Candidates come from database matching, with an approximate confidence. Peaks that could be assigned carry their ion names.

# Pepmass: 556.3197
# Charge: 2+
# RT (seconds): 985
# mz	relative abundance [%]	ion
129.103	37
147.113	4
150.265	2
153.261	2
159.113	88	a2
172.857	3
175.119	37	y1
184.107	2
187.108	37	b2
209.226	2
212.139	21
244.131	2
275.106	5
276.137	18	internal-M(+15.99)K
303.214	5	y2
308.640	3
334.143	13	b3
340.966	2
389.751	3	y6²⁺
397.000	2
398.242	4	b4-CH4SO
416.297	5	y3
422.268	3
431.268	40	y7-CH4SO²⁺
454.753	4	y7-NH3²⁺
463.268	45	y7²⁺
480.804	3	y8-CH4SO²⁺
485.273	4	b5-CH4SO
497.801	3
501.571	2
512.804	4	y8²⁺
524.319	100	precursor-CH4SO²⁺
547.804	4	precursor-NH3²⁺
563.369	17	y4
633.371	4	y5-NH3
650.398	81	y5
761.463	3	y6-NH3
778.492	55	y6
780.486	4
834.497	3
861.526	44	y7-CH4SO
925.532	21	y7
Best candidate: SVM(+15.99)KSFIKR (high)
Molecular formula: C49H86N14O13S; Theoretical neutral mass: 1110.6220 Da; Matched intensity: 86%; Cleavages seen: 8 of 8; From protein: Inner centromere protein (INCENP, Q9NQS7); Organism: Homo sapiens; Neutral mass: 1110.625 Da; Order not fixed by the main ion series: none

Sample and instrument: Sample origin: Homo sapiens. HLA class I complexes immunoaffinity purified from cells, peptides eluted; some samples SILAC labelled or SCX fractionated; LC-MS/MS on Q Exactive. The sample: strain: SUP-B15; material: cells; extract: HLA class I bound peptides (immunoprecipitation); method: Q Exactive. These are HCD spectra.